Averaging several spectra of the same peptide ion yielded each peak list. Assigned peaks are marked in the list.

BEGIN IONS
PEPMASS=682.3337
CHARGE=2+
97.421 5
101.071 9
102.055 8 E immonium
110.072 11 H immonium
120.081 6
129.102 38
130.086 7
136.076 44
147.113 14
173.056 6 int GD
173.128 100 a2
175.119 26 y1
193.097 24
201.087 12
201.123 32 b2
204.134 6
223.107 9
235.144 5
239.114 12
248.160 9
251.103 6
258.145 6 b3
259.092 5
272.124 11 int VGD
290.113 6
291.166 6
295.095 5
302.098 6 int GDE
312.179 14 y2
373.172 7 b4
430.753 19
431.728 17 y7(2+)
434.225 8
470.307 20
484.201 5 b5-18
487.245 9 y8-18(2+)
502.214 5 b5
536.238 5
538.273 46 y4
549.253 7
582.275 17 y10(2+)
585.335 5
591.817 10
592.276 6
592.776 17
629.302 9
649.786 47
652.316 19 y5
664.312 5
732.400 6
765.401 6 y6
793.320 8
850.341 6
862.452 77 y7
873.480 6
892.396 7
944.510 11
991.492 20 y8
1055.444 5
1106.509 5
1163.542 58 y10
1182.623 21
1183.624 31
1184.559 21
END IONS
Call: TVGDEPLNPEHR
Estimated probability: 0.99
Mods: none
Monoisotopic mass: 1362.6528 Da
Explained intensity: 50%
Backbone bonds with an ion: 9 of 11
Taxon: Escherichia coli
Order not shown by the fragments: T1-V2, P9-E10

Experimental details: The sample analysed here came from Escherichia coli. Tandem mass spectra were obtained by HCD.